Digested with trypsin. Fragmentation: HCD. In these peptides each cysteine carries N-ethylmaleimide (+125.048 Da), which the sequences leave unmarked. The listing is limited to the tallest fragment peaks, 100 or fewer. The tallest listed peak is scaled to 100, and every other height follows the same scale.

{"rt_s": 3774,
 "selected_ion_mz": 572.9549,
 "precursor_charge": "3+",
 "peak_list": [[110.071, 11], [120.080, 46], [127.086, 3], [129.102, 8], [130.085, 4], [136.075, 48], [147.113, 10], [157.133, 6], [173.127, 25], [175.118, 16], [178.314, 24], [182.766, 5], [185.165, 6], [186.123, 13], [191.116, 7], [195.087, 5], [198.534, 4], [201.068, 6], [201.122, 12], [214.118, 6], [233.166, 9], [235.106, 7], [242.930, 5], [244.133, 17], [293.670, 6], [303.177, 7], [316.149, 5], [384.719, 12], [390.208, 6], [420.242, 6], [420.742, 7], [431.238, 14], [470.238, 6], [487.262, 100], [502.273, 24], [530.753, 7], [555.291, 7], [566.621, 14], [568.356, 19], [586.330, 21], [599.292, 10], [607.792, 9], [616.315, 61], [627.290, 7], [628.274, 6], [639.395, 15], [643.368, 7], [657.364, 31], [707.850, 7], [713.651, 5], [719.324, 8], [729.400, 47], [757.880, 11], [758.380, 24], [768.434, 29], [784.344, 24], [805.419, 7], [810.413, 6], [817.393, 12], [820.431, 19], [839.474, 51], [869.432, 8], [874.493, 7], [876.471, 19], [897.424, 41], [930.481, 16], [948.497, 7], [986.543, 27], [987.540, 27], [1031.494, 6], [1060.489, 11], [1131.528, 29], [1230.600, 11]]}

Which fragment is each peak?
175.118 y1 +R, 303.177 y2 +Q, 390.208 y3 +S, 487.262 y4 +P, 244.133 y4++, 586.330 y5 +V, 293.670 y5++, 657.364 y6 +A, 820.431 y7 +Y, 784.344 b6, 897.424 b7 +L, 1060.489 b8 +Y, 530.753 b8++, 1131.528 b9 +A, 1230.600 b10 +V, 707.850 b12++ +PS, 470.238 y4-NH3, 986.543 y9-H2O, 987.540 y9-NH3, 869.432 a7, 235.106 int YA, 120.080 immonium F, 136.075 immonium Y

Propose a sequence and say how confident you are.
* YRDFMALYAVPSQR, 0.99
Probable second peptide in the scan: RQLGLAEAFLNAQQR, charge 3, m/z 572.32; its peaks: 431.238 y3, 502.273 y4, 568.356 b5, 616.315 y5, 639.395 b6, 729.400 y6, 768.434 b7, 839.474 b8, 876.471 y7